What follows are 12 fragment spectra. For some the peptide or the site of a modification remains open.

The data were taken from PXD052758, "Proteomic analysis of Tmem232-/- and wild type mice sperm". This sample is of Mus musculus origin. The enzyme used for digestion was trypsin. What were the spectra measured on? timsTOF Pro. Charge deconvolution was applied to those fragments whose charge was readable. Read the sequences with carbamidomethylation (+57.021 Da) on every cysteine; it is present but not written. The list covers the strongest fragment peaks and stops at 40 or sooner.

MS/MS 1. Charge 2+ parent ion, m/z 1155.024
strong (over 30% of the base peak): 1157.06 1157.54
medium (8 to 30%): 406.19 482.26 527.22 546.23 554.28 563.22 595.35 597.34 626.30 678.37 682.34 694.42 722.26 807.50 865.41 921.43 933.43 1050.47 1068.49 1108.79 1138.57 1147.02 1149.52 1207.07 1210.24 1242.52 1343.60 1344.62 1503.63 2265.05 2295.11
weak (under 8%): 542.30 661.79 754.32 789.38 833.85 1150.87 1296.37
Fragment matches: 554.28 is y4; 682.34 is y5; 865.41 is y14^2; 921.43 is b8; 1050.47 is b9-H2O; 1068.49 is b9; 1503.63 is y12
Top candidate: FTDTDLLDFGQCVDQNHQR
Confidence: 90%
Other possibilities: none
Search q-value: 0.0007
Protein match: N-acetylneuraminate lyase (Npl, Q9DCJ9)

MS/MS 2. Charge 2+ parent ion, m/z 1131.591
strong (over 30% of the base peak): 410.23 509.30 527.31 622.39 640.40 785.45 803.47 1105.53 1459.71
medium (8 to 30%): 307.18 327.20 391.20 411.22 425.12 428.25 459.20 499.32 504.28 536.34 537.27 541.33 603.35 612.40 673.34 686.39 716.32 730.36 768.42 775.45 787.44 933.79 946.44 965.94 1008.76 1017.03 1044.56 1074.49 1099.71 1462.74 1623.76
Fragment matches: 327.20 is b3; 410.23 is b4-H2O; 411.22 is b4-NH3; 428.25 is b4; 499.32 is a5; 509.30 is b5-H2O; 527.31 is b5; 537.27 is y4; 622.39 is b6-H2O; 640.40 is b6; 730.36 is y13^2; 785.45 is b7-H2O; 803.47 is b7; 1044.56 is b10; 1105.53 is y9; 1459.71 is y13
Top candidate: NLVTVLYPSGIPDDQLQAYR
Confidence: 90%
Other possibilities: none
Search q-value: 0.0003
Protein match: Ufm1-specific protease 2 (Ufsp2, Q99K23)

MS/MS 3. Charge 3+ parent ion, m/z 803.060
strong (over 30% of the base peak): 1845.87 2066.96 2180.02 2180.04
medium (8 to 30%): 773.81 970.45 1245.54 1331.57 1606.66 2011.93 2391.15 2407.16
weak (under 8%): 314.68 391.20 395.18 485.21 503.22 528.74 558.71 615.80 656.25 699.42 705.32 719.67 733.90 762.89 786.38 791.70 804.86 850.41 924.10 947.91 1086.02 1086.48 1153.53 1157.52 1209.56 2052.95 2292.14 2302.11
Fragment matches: 850.41 is y13^2; 970.45 is b16-NH3^2; 2066.96 is y16; 2180.04 is y17; 2407.16 is prec
Top candidate: NIIGYFEQKDSENYRVFER
Confidence: 60%
Other possibilities: none

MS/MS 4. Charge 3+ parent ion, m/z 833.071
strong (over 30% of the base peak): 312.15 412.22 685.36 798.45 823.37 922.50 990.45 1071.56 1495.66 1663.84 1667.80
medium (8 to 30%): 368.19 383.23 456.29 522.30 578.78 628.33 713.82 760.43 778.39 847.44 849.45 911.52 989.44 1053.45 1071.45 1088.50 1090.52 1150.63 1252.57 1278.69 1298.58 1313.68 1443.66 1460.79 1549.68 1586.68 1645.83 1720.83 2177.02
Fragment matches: 456.29 is y4; 628.33 is y6; 685.36 is y7; 713.82 is b14^2; 798.45 is y8; 823.37 is b7; 911.52 is y9; 1053.45 is b9-H2O; 1071.45 is b9; 1071.56 is y10; 1298.58 is b12; 1313.68 is y14; 1586.68 is b15
Top candidate: NNQHTVEM(ox)TLGGGACIIGGDLPAR
Confidence: 90%
Other possibilities: none
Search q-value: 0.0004

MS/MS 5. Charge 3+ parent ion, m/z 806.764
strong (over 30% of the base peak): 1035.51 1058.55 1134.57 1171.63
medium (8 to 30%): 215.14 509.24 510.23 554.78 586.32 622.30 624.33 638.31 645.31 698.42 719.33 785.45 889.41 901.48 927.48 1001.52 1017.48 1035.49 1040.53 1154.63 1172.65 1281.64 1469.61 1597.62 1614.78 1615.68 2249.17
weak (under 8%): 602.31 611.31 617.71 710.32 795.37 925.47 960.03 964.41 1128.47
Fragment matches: 215.14 is int. IT; 509.24 is b10-H2O^2; 586.32 is y11^2; 624.33 is b12^2; 638.31 is b6; 698.42 is y6; 785.45 is y7; 1001.52 is y9; 1017.48 is b10-H2O; 1035.51 is b10; 1040.53 is y10-H2O; 1058.55 is y10; 1134.57 is b11; 1171.63 is y11
Top candidate: GLAMQHPATQVLIGTDSITSLHK
Confidence: 90%
Other possibilities: none
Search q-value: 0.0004
Protein match: E3 ubiquitin-protein ligase UBR4 (Ubr4, A2AN08)

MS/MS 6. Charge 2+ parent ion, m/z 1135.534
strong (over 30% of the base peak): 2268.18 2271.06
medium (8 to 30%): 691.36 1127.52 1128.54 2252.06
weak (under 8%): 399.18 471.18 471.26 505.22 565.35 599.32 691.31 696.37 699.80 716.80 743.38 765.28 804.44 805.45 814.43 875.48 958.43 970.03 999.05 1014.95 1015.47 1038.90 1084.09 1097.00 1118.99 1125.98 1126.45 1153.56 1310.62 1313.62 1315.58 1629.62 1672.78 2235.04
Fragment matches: 691.36 is y6; 804.44 is y7; 875.48 is y8; 958.43 is y17^2; 1014.95 is y18^2; 1153.56 is y10; 1313.62 is y11
Top candidate: QLLDQGSSQCYDALSSELQK
Confidence: 90%
Other possibilities: none
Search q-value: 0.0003
Protein match: Dihydroxyacetone phosphate acyltransferase (Gnpat, P98192)

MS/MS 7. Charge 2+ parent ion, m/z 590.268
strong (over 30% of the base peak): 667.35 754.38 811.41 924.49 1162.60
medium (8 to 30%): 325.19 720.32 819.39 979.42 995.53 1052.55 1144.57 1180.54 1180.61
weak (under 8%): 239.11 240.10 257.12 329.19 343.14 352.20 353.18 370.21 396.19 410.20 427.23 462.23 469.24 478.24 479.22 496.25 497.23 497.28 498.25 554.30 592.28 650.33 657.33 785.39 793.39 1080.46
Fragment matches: 343.14 is b3-H2O; 462.23 is y4; 720.32 is y6; 819.39 is y7; 979.42 is y8; 1080.46 is y9
Top candidate: VTCVEEEASR
Confidence: 90%
Other possibilities: none
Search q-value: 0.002
Protein match: Thioredoxin domain-containing protein 16 (Txndc16, Q7TN22)

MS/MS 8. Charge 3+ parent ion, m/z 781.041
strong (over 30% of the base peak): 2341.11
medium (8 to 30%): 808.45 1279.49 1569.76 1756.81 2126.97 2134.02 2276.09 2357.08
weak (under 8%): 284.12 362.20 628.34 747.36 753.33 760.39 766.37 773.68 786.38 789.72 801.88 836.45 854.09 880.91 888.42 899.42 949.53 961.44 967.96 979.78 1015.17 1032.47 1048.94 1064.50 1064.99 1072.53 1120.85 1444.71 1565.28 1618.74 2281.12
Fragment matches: 747.36 is y18^3; 753.33 is y12^2; 808.45 is a7; 836.45 is b7; 949.53 is b8; 961.44 is b16^2; 1279.49 is y10; 1618.74 is y13; 2126.97 is y17
Top candidate: TLELEHLILPSHM(ox)ACCLCK
Confidence: 90%
Other possibilities: none
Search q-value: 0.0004
Protein match: Leucine rich repeat containing 37 (Lrrc37, A2A9H6)

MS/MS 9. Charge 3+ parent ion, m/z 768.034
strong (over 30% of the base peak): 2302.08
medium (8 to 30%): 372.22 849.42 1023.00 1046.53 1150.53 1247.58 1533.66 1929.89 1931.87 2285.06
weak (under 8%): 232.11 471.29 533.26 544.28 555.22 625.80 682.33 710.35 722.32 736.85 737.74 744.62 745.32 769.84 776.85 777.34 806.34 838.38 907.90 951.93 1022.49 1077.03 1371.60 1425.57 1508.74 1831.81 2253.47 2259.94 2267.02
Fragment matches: 232.11 is a2; 372.22 is y4; 471.29 is y5; 776.85 is b13-H2O^2; 777.34 is b13-NH3^2; 907.90 is b16-NH3^2; 1046.53 is y11; 1371.60 is b11; 1831.81 is b16; 1929.89 is y18; 2302.08 is prec
Top candidate: CVLQIHCGCKDAQGGFVPAGK
Confidence: 90%
Other possibilities: none
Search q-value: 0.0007

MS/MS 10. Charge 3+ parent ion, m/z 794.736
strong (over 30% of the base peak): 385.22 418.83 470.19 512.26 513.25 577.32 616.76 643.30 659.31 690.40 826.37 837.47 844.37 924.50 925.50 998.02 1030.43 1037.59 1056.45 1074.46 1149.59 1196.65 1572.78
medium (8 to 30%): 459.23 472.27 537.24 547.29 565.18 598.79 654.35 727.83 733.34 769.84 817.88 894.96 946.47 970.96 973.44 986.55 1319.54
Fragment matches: 512.26 is b4; 577.32 is y5; 643.30 is b5; 690.40 is y6; 826.37 is b7-H2O; 837.47 is y7; 844.37 is b7; 924.50 is y8; 1037.59 is y9; 1056.45 is b9-H2O; 1074.46 is b9
Top candidate: FHNIMSNETIGTLSFLTSEIK
Confidence: 90%
Other possibilities: none
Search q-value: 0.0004
Protein match: Ubiquitin conjugation factor E4 A (Ube4a, E9Q735)

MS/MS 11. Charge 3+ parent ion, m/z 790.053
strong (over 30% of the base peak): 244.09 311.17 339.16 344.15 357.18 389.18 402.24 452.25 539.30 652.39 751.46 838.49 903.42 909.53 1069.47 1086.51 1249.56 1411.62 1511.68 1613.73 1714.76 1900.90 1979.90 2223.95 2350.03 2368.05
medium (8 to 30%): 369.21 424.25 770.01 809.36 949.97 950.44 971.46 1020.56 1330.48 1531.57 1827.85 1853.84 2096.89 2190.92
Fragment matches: 244.09 is b2; 339.16 is b3-H2O; 357.18 is b3; 452.25 is b4-H2O; 949.97 is y16^2; 971.46 is y8; 1411.62 is y11; 1613.73 is y13; 1714.76 is y14; 1827.85 is y15; 1979.90 is b17
Top candidate: ENLLALTTTYYNEGHCVLEK
Confidence: 90%
Other possibilities: none
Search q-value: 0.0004
Protein match: Epididymal-specific lipocalin-5 (Lcn5, A2AJB7)

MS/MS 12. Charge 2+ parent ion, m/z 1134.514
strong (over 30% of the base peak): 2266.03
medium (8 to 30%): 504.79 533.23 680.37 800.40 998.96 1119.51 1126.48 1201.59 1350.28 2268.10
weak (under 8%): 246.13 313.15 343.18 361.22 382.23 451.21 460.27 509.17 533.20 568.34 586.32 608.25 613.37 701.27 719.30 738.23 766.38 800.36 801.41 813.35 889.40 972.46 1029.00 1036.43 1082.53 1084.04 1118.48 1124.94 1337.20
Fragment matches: 246.13 is a2; 460.27 is y4; 533.23 is b4; 719.30 is b5; 800.40 is y7; 1082.53 is y10-NH3
Top candidate: CIQMWFDSTQGNPNEDVVK
Confidence: 60%
Other possibilities: none